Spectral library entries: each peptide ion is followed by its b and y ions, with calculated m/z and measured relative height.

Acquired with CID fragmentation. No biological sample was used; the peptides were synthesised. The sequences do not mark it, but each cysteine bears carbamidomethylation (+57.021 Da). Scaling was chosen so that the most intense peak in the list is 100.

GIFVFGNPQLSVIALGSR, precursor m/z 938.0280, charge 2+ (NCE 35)
318.181 [5] b3
319.172 [15] y3
417.250 [8] b4
432.257 [9] y4
503.294 [26] y5
564.318 [12] b5
570.840 [8] y11²⁺
616.378 [18] y6
621.340 [7] b6
656.373 [2] y13²⁺
715.446 [13] y7
729.907 [8] y14²⁺
735.382 [16] b7
779.441 [17] y15²⁺
802.478 [40] y8
832.435 [12] b8
852.975 [18] y16²⁺
909.517 [50] y17²⁺
915.562 [45] y9
960.494 [3] b9
1043.621 [3] y10
1073.578 [14] b10
1140.674 [100] y11
1160.610 [8] b11
1254.716 [16] y12
1259.678 [11] b12
1311.738 [33] y13
1372.762 [12] b13
1443.799 [8] b14
1458.806 [17] y14
1556.884 [12] b15
1557.875 [5] y15
1613.905 [2] b16
1700.937 [2] b17

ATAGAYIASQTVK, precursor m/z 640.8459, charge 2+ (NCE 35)
246.181 [5] y2
301.151 [4] b4
347.229 [15] y3
372.188 [16] b5
373.724 [3] y7²⁺
475.287 [18] y4
490.774 [3] y9²⁺
519.285 [2] y10²⁺
535.251 [21] b6
554.803 [26] y11²⁺
562.320 [73] y5
605.327 [4] y12²⁺
633.357 [100] y6
648.335 [7] b7
719.372 [26] b8
746.441 [76] y7
806.404 [8] b9
909.504 [88] y8
934.463 [12] b10
980.541 [11] y9
1035.510 [7] b11
1037.563 [20] y10
1108.600 [10] y11
1134.579 [9] b12

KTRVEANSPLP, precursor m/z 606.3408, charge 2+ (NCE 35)
326.207 [1] y3
386.251 [1] b3
413.239 [1] y4
443.741 [2] b8²⁺
485.319 [1] b4
491.769 [1] y9²⁺
492.267 [5] b9²⁺
527.282 [3] y5
542.293 [2] y10²⁺
548.809 [100] b10²⁺
598.320 [11] y6
614.362 [1] b5
799.442 [3] b7
886.474 [4] b8
1083.579 [2] y10
1096.611 [4] b10

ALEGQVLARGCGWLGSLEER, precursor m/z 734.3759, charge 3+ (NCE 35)
304.162 [4] y2
314.171 [2] b3
371.193 [2] b4
402.217 [2] y7²⁺
433.204 [9] y3
469.775 [5] b9²⁺
495.256 [3] y8²⁺
498.285 [4] b10²⁺
499.251 [5] b5
523.767 [2] y9²⁺
546.288 [6] y4
578.301 [9] b11²⁺
598.320 [13] b6
603.782 [6] y10²⁺
606.811 [8] b12²⁺
632.293 [11] y11²⁺
633.320 [15] y5
690.342 [100] y6
699.851 [76] b13²⁺
710.344 [31] y12²⁺
711.404 [13] b7
745.862 [21] y13²⁺
756.393 [79] b14²⁺
782.441 [7] b8
784.904 [12] b15²⁺
802.404 [53] y14²⁺
803.426 [46] y7
828.420 [8] b16²⁺
851.938 [38] y15²⁺
884.962 [11] b17²⁺
915.968 [10] y16²⁺
938.542 [8] b9
944.478 [51] y17²⁺
949.483 [8] b18²⁺
989.505 [5] y8
995.563 [4] b10
1009.000 [61] y18²⁺
1014.004 [5] b19²⁺
1046.526 [13] y9
1155.594 [3] b11
1206.557 [2] y10
1212.615 [3] b12
1263.579 [5] y11
1398.695 [2] b13

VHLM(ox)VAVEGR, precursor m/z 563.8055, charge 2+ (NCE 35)
232.140 [12] y2
237.135 [43] b2
350.219 [25] b3
361.183 [9] y3
445.742 [3] y8²⁺
460.251 [9] y4
497.254 [9] b4
514.271 [66] y9²⁺
531.289 [61] y5
596.323 [11] b5
630.357 [18] y6
667.360 [8] b6
766.428 [8] b7
777.392 [38] y7
890.476 [100] y8
895.471 [15] b8

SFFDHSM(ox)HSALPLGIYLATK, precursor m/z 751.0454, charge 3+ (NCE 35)
319.198 [1] y3
382.176 [1] b3
432.282 [2] y4
488.297 [27] y9²⁺
503.198 [6] b8²⁺
544.839 [5] y10²⁺
546.714 [9] b9²⁺
582.232 [39] b10²⁺
595.345 [6] y5
634.262 [2] b5
638.774 [47] b11²⁺
687.301 [7] b12²⁺
692.403 [2] y13²⁺
708.429 [6] y6
721.294 [2] b6
743.843 [2] b13²⁺
765.451 [21] y7
772.354 [5] b14²⁺
809.437 [3] y15²⁺
828.896 [6] b15²⁺
868.329 [2] b7
877.967 [2] y16²⁺
878.535 [12] y8
910.427 [4] b16²⁺
935.480 [5] y17²⁺
966.969 [1] b17²⁺
975.587 [100] y9
1002.488 [5] b18²⁺
1005.388 [2] b8
1009.014 [11] y18²⁺
1053.012 [1] b19²⁺
1088.671 [10] y10
1159.708 [5] y11
1163.458 [4] b10
1246.741 [2] y12
1276.542 [16] b11

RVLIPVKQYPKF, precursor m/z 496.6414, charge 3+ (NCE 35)
166.086 [12] y1
256.177 [3] b2
290.202 [9] b5²⁺
294.181 [6] y2
339.737 [1] b6²⁺
341.682 [5] y5²⁺
369.261 [22] b3
391.234 [15] y3
403.784 [5] b7²⁺
405.729 [16] y6²⁺
455.263 [5] y7²⁺
467.813 [17] b8²⁺
482.345 [95] b4
503.790 [3] y8²⁺
549.345 [17] b9²⁺
554.297 [8] y4
579.398 [3] b5
597.872 [21] b10²⁺
616.874 [9] y10²⁺
661.919 [100] b11²⁺
666.408 [8] y11²⁺
678.466 [40] b6
682.356 [16] y5
806.561 [9] b7
810.451 [11] y6
909.519 [2] y7
934.620 [2] b8
1006.572 [4] y8
1097.683 [3] b9